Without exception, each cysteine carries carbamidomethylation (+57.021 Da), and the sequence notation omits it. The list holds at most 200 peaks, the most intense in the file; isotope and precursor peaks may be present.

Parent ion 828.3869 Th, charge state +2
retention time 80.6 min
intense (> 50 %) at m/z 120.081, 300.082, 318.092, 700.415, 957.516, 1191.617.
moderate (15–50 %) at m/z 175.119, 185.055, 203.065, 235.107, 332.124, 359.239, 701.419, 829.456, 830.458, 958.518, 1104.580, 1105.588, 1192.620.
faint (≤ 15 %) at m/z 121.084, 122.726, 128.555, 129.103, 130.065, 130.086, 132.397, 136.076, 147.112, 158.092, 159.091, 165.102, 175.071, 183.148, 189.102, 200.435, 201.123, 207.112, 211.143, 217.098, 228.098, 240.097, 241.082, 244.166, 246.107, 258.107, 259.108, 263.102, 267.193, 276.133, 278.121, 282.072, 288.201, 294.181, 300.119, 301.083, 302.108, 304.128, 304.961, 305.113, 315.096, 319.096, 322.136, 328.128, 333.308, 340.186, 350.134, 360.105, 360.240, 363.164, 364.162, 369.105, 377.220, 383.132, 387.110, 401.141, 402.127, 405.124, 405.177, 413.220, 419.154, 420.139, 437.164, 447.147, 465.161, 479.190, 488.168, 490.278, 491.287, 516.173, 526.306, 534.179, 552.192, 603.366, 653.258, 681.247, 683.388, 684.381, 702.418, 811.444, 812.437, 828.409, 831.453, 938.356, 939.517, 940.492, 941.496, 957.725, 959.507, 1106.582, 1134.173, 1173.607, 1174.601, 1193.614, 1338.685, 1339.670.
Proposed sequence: DSDFSFQEPLMALR
Estimated confidence: very high
Modifications: none | Elemental formula: C73H110N18O24S | Error: -4.1 ppm | Explained intensity: 80% | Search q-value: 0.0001 | Observed mass: 1654.759 Da
Fragment assignments:
175.119: y1
288.201: y2
359.239: y3
490.278: y4
603.366: y5
700.415: y6
957.516: y8
1104.580: y9
1191.617: y10
1338.685: y11
203.065: b2
318.092: b3
465.161: b4
552.192: b5
158.092: y1-NH3
683.388: y6-NH3
811.444: y7-H2O
812.437: y7-NH3
940.492: y8-NH3
1173.607: y10-H2O
185.055: b2-H2O
300.082: b3-H2O
447.147: b4-H2O
534.179: b5-H2O
681.247: b6-H2O
938.356: b8-H2O
175.071: a2
437.164: a4
183.148: int. PL-CO
207.112: int. FS-CO
211.143: int. PL
217.098: int. FS-H2O
235.107: int. FS
240.097: int. QE-H2O
258.107: int. QE
263.102: int. DF
276.133: int. FQ
332.124: int. SDF-H2O
340.186: int. EPL
350.134: int. SDF
363.164: int. SFQ
405.177: int. FQE
413.220: int. PLMA
526.306: int. PLMAL
120.081: imm F
121.084: imm F isotope
259.108: int. QE isotope
301.083: b3-H2O isotope
319.096: b3 isotope
360.240: y3 isotope
701.419: y6 isotope
702.418: y6 2nd isotope
941.496: y8-NH3 isotope
958.518: y8 isotope
1105.588: y9 isotope
1106.582: y9 2nd isotope
1192.620: y10 isotope
1193.614: y10 2nd isotope

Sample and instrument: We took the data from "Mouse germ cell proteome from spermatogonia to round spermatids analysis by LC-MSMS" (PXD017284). The sample analysed here came from Mus musculus. Conditions of this sample: material: male germ cells; fraction: fraction 2. Digestion protease: trypsin. Spectra from Q Exactive HF, fragmentation method HCD.